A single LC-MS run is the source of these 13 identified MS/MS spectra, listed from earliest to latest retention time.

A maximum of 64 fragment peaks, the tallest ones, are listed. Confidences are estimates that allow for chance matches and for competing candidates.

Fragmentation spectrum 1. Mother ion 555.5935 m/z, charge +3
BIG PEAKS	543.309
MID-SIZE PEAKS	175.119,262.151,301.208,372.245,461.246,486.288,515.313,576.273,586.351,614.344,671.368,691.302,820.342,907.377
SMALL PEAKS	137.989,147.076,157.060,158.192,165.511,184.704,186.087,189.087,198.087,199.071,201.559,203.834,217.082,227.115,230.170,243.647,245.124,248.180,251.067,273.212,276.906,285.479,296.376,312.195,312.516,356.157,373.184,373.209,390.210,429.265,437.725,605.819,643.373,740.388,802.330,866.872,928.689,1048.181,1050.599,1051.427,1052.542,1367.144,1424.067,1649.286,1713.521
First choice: [+229.1629]-AAGGGAGSSEDDAQSR [very strong]
Modified residues: a TMT 6/10/11-plex tag on the N-terminus; Protein's organism: Homo sapiens
Explained peaks: 175.12: y1, 262.15: y2, 390.21: y3, 461.25: y4, 576.27: y5, 691.30: y6, 820.34: y7, 907.38: y8, 1051.43: y10, 301.21: b1, 372.25: b2, 429.27: b3, 486.29: b4, 543.31: b5, 614.34: b6, 671.37: b7, 245.12: y2-NH3, 373.18: y3-NH3, 802.33: y7-H2O, 740.39: b8-H2O, 273.21: a1, 515.31: a5, 586.35: a6, 643.37: a7, 186.09: internal-AGG, 189.09: internal-SE-CO, 199.07: internal-SE-H2O, 217.08: internal-SE, 230.17: tag ion

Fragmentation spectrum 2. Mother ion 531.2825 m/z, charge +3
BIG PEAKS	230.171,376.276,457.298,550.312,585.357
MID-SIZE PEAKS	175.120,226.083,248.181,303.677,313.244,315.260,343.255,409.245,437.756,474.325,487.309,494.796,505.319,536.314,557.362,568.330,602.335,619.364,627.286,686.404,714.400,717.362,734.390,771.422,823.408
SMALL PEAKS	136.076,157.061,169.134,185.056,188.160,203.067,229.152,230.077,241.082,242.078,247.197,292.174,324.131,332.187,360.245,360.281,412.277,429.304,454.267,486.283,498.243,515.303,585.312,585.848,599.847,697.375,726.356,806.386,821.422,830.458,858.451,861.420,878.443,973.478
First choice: [+229.1629]-LNQEGSDNEK[+229.1629] [very strong]
Modified residues: a TMT 6/10/11-plex tag on the N-terminus and a TMT 6/10/11-plex tag on K10; Protein's organism: Homo sapiens
Explained peaks: 376.28: y1, 505.32: y2, 619.36: y3, 734.39: y4, 821.42: y5, 878.44: y6, 343.26: b1, 457.30: b2, 585.36: b3, 714.40: b4, 771.42: b5, 858.45: b6, 973.48: b7, 487.31: y2-H2O, 602.34: y3-NH3, 717.36: y4-NH3, 861.42: y6-NH3, 568.33: b3-NH3, 697.38: b4-NH3, 315.26: a1, 429.30: a2, 557.36: a3, 686.40: a4, 830.46: a6, 185.06: internal-SD-H2O, 203.07: internal-SD, 230.08: internal-DN, 230.17: tag ion

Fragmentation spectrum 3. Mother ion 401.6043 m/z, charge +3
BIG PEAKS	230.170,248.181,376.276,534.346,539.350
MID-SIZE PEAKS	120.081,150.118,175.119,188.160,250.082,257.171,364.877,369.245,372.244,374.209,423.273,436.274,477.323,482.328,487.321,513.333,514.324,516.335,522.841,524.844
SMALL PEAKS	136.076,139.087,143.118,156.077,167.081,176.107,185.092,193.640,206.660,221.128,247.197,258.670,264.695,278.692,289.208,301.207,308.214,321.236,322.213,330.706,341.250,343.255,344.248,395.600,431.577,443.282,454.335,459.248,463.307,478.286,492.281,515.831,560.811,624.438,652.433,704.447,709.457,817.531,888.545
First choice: [+229.1629]-RLGIGTK[+229.1629] [very strong]
Modified residues: a TMT 6/10/11-plex tag on the N-terminus and a TMT 6/10/11-plex tag on K7; Protein's organism: Homo sapiens
Explained peaks: 376.28: y1, 477.32: y2, 534.35: y3, 704.45: y5, 817.53: y6, 193.64: b1 2+, 278.69: b3 2+, 516.34: y3-H2O, 258.67: y3-H2O 2+, 482.33: b2-NH3, 539.35: b3-NH3, 652.43: b4-NH3, 709.46: b5-NH3, 395.60: precursor-H2O 3+, 230.17: tag ion

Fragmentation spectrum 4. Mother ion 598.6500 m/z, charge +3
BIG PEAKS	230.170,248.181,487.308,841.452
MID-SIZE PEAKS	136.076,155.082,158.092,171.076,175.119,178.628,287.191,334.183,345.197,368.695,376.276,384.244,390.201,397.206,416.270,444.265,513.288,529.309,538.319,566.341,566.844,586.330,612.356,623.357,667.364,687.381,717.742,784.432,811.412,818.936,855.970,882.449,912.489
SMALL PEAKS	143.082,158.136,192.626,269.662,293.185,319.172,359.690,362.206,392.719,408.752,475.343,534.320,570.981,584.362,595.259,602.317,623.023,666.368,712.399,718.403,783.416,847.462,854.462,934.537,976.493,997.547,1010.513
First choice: [+229.1629]-GPPGESGAAGPTGPIGSR [very strong]
Modified residues: a TMT 6/10/11-plex tag on the N-terminus; Protein's organism: Homo sapiens
Explained peaks: 175.12: y1, 319.17: y3, 529.31: y5, 586.33: y6, 687.38: y7, 784.43: y8, 392.72: y8 2+, 841.45: y9, 912.49: y10, 287.19: b1, 384.24: b2, 538.32: b4, 667.36: b5, 811.41: b7, 882.45: b8, 1010.51: b10, 158.09: y1-NH3, 783.42: a7, 854.46: a8, 230.17: tag ion

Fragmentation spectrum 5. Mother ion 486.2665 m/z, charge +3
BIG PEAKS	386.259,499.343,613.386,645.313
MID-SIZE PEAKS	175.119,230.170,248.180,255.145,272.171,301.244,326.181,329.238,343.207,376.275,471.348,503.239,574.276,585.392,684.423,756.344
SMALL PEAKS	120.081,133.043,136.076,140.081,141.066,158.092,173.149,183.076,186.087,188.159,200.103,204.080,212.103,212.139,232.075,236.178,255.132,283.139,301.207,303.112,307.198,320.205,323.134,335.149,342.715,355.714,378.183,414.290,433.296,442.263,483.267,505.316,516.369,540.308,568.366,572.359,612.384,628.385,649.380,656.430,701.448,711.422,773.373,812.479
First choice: [+229.1629]-VGLNAQAAC[+57.0215]APR [very strong]
Modified residues: a TMT 6/10/11-plex tag on the N-terminus and carbamidomethylation on C9; Protein's organism: Homo sapiens
Explained peaks: 175.12: y1, 272.17: y2, 343.21: y3, 503.24: y4, 574.28: y5, 645.31: y6, 773.37: y7, 329.24: b1, 386.26: b2, 499.34: b3, 613.39: b4, 684.42: b5, 812.48: b6, 158.09: y1-NH3, 255.15: y2-NH3, 326.18: y3-NH3, 756.34: y7-NH3, 301.24: a1, 471.35: a3, 585.39: a4, 656.43: a5, 186.09: internal-NA, 200.10: internal-AQ, 204.08: internal-AC[+57.0215]-CO, 232.08: internal-AC[+57.0215], 303.11: internal-AAC[+57.0215], 133.04: imm C(cam), 230.17: tag ion

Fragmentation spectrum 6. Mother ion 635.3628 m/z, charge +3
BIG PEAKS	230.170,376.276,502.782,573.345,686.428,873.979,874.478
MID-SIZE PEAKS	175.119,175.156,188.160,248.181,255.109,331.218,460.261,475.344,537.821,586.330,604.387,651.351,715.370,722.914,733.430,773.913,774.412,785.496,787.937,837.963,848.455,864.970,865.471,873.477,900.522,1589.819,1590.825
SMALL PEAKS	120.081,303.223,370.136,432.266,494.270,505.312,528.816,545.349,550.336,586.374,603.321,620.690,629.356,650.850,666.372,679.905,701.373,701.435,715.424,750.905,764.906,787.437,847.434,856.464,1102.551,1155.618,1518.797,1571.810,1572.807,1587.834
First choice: [+229.1629]-TELLVDRDEEVK[+229.1629] [very strong]
Modified residues: a TMT 6/10/11-plex tag on the N-terminus and a TMT 6/10/11-plex tag on K12; Protein's organism: Homo sapiens
Explained peaks: 376.28: y1, 475.34: y2, 604.39: y3, 733.43: y4, 848.46: y5, 502.78: y6 2+, 666.37: y9 2+, 722.91: y10 2+, 787.44: y11 2+, 331.22: b1, 460.26: b2, 573.35: b3, 686.43: b4, 785.50: b5, 900.52: b6, 528.82: b7 2+, 586.33: b8 2+, 650.85: b9 2+, 715.37: b10 2+, 764.91: b11 2+, 586.37: y3-H2O, 715.42: y4-H2O, 494.27: y6-NH3 2+, 1102.55: y7-NH3, 303.22: a1, 432.27: a2, 545.35: a3, 629.36: precursor-H2O 3+, 230.17: tag ion, 651.35: b9 2+ 13C, 787.94: y11 2+ 13C

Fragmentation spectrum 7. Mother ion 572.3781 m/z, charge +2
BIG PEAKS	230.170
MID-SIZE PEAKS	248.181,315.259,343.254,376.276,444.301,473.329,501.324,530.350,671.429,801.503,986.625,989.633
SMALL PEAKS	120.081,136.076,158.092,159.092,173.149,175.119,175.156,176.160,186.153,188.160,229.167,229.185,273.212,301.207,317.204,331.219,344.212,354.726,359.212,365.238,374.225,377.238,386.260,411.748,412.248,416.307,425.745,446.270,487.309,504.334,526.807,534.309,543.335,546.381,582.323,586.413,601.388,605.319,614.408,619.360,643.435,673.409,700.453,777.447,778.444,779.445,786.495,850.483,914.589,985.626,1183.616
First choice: [+229.1629]-LTGIGPK[+229.1629] [very strong]
Modified residues: a TMT 6/10/11-plex tag on the N-terminus and a TMT 6/10/11-plex tag on K7; Protein's organism: Homo sapiens
Explained peaks: 376.28: y1, 473.33: y2, 530.35: y3, 643.44: y4, 700.45: y5, 801.50: y6, 343.25: b1, 444.30: b2, 501.32: b3, 614.41: b4, 671.43: b5, 315.26: a1, 416.31: a2, 586.41: a4, 230.17: tag ion

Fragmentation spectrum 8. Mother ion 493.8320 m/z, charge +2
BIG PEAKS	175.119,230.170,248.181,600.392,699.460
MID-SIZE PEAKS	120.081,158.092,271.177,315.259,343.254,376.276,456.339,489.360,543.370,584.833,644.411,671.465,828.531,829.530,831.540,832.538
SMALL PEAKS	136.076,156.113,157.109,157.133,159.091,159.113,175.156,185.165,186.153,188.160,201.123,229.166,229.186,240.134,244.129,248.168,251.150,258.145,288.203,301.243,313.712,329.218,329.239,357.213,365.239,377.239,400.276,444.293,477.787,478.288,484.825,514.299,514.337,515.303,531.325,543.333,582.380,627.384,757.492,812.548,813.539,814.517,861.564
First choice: [+229.1629]-ILSGVIR [very strong]
Modified residues: a TMT 6/10/11-plex tag on the N-terminus; Protein's organism: Homo sapiens
Explained peaks: 175.12: y1, 288.20: y2, 444.29: y4, 531.33: y5, 644.41: y6, 343.25: b1, 456.34: b2, 543.37: b3, 600.39: b4, 699.46: b5, 812.55: b6, 157.11: y1-H2O, 158.09: y1-NH3, 271.18: y2-NH3, 514.30: y5-NH3, 627.38: y6-NH3, 582.38: b4-H2O, 315.26: a1, 671.47: a5, 484.83: precursor-H2O 2+, 201.12: internal-LS, 240.13: internal-LSG-H2O, 244.13: internal-SGV, 258.15: internal-LSG, 357.21: internal-LSGV, 230.17: tag ion

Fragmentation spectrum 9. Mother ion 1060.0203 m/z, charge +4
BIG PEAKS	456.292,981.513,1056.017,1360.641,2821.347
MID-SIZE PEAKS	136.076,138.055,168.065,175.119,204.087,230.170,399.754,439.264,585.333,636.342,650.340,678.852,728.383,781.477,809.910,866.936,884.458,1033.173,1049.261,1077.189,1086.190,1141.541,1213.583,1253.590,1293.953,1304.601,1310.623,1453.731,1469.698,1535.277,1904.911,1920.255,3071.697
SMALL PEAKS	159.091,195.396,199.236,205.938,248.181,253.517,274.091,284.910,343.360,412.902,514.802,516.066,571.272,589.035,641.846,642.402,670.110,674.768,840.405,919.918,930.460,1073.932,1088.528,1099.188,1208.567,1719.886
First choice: [+229.1629]-ELGLREENEGVYNGSWGGRGEVITTYC[+57.0215]PANNEPIAR [strong]
Modified residues: a TMT 6/10/11-plex tag on the N-terminus and carbamidomethylation on C27; Protein's organism: Homo sapiens
Explained peaks: 175.12: y1, 456.29: y4, 585.33: y5, 884.46: y8, 981.51: y9, 1141.54: y10, 571.27: y10 2+, 1304.60: y11, 1904.91: y17, 1469.70: y27 2+, 642.40: b4, 399.75: b5 2+, 650.34: b9 2+, 678.85: b10 2+, 728.38: b11 2+, 809.91: b12 2+, 866.94: b13 2+, 840.41: b21 3+, 1086.19: b27 3+, 439.26: y4-NH3, 781.48: b5-NH3, 136.08: imm Y, 159.09: imm W, 230.17: tag ion

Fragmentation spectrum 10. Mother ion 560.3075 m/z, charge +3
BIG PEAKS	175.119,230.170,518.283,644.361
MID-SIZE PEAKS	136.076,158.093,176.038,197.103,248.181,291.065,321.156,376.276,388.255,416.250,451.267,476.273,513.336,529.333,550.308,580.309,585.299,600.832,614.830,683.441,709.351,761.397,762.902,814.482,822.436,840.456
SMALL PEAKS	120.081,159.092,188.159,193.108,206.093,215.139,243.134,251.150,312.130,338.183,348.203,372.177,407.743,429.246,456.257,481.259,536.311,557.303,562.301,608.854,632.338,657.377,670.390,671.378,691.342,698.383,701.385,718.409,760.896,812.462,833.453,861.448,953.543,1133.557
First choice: [+229.1629]-WIDGRLEELYR [very strong]
Modified residues: a TMT 6/10/11-plex tag on the N-terminus; Protein's organism: Homo sapiens
Explained peaks: 175.12: y1, 338.18: y2, 451.27: y3, 580.31: y4, 709.35: y5, 822.44: y6, 518.28: y8 2+, 632.34: y10 2+, 416.25: b1, 529.33: b2, 644.36: b3, 701.39: b4, 429.25: b5 2+, 550.31: b7 2+, 614.83: b8 2+, 671.38: b9 2+, 158.09: y1-NH3, 321.16: y2-NH3, 562.30: y4-H2O, 691.34: y5-H2O, 481.26: y7-NH3 2+, 1133.56: y9-NH3, 840.46: b5-NH3, 953.54: b6-NH3, 388.26: a1, 215.14: internal-LE-CO, 243.13: internal-LE, 372.18: internal-LEE, 456.26: internal-GRLE, 136.08: imm Y, 159.09: imm W, 230.17: tag ion

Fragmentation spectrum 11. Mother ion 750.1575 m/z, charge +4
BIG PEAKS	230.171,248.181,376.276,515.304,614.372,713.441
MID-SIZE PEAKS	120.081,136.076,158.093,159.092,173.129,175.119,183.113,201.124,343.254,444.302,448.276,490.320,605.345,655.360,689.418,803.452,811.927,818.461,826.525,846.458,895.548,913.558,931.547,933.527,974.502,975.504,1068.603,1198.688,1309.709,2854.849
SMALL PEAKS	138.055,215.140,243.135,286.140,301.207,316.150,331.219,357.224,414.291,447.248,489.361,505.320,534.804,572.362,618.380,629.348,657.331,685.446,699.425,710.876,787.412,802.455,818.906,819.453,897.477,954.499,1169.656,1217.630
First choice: [+229.1629]-IGDVVLSIDGINAQGM[+15.9949]THLEAQNK[+229.1629] [very strong]
Modified residues: a TMT 6/10/11-plex tag on the N-terminus, oxidation on M16 and a TMT 6/10/11-plex tag on K24; Protein's organism: Homo sapiens
Explained peaks: 376.28: y1, 490.32: y2, 618.38: y3, 689.42: y4, 818.46: y5, 931.55: y6, 1068.60: y7, 534.80: y7 2+, 1169.66: y8, 343.25: b1, 515.30: b3, 614.37: b4, 713.44: b5, 826.53: b6, 913.56: b7, 1198.69: b10, 1309.71: y10-CH4SO, 895.55: b7-H2O, 685.45: a5, 173.13: internal-LS-CO, 183.11: internal-LS-H2O, 201.12: internal-LS, 215.14: internal-LE-CO, 243.14: internal-LE, 286.14: internal-IDG, 316.15: internal-SID, 230.17: tag ion

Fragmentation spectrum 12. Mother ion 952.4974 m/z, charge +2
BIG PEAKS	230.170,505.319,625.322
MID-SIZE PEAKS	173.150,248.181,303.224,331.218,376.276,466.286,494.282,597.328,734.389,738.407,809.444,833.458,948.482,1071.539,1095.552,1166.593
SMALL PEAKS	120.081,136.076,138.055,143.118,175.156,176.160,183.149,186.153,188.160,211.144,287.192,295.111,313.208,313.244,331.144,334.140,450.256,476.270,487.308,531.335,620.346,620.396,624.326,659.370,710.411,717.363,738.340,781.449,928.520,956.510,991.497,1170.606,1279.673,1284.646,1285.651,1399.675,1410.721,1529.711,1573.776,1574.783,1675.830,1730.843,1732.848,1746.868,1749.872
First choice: [+229.1629]-TYMLAFDVNDEK[+229.1629] [very strong]
Modified residues: a TMT 6/10/11-plex tag on the N-terminus and a TMT 6/10/11-plex tag on K12; Protein's organism: Homo sapiens
Explained peaks: 376.28: y1, 505.32: y2, 620.35: y3, 734.39: y4, 833.46: y5, 948.48: y6, 1095.55: y7, 1166.59: y8, 1279.67: y9, 1410.72: y10, 1573.78: y11, 331.22: b1, 494.28: b2, 625.32: b3, 738.41: b4, 809.44: b5, 956.51: b6, 1071.54: b7, 1170.61: b8, 1284.65: b9, 1399.68: b10, 487.31: y2-H2O, 717.36: y4-NH3, 476.27: b2-H2O, 303.22: a1, 466.29: a2, 597.33: a3, 710.41: a4, 781.45: a5, 928.52: a6, 295.11: internal-YM, 334.14: internal-AFD, 120.08: imm F, 136.08: imm Y, 230.17: tag ion, 1574.78: y11 13C

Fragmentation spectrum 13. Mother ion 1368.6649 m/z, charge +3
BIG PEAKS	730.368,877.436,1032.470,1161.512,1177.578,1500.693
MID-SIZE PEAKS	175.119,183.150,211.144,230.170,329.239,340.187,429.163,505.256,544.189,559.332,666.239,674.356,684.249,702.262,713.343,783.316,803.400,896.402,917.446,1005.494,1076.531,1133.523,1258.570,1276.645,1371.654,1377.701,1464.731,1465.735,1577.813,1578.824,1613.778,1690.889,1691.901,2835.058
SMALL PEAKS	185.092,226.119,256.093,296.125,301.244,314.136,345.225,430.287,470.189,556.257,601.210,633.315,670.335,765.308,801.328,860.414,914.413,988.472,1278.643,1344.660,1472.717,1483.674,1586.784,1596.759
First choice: [+229.1629]-VTEDENDEPIEIPSEDDGTVLLSTVTAQFPGAC[+57.0215]GLR [very strong]
Modified residues: a TMT 6/10/11-plex tag on the N-terminus and carbamidomethylation on C33; Protein's organism: Homo sapiens
Explained peaks: 175.12: y1, 345.23: y3, 505.26: y4, 633.32: y6, 730.37: y7, 877.44: y8, 1005.49: y9, 1076.53: y10, 1177.58: y11, 1276.65: y12, 1377.70: y13, 1464.73: y14, 1577.81: y15, 1690.89: y16, 329.24: b1, 430.29: b2, 559.33: b3, 674.36: b4, 803.40: b5, 917.45: b6, 1032.47: b7, 1161.51: b8, 1258.57: b9, 1371.65: b10, 1500.69: b11, 1613.78: b12, 713.34: y7-NH3, 860.41: y8-NH3, 988.47: y9-NH3, 1483.67: b11-NH3, 1596.76: b12-NH3, 301.24: a1, 1133.52: a8, 183.15: internal-PI-CO, 185.09: internal-PS, 211.14: internal-PI, 226.12: internal-PGA, 296.13: internal-PSE-H2O, 314.14: internal-PSE, 340.19: internal-EPI, 429.16: internal-PSED, 544.19: internal-PSEDD, 556.26: internal-PGAC[+57.0215]GL, 601.21: internal-PSEDDG, 230.17: tag ion, 1465.74: y14 13C, 1578.82: y15 13C, 1691.90: y16 13C

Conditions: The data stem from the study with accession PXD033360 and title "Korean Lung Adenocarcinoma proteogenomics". Sample from Homo sapiens. Experimental condition: material: lung tissue; clinical group: never-smoker lung adenocarcinoma without EGFR or ALK alteration; extract: tryptic peptides, high-pH reversed-phase fraction, global proteome; fraction: 24. Proteins were proteolysed with trypsin. Acquired on Q Exactive with HCD.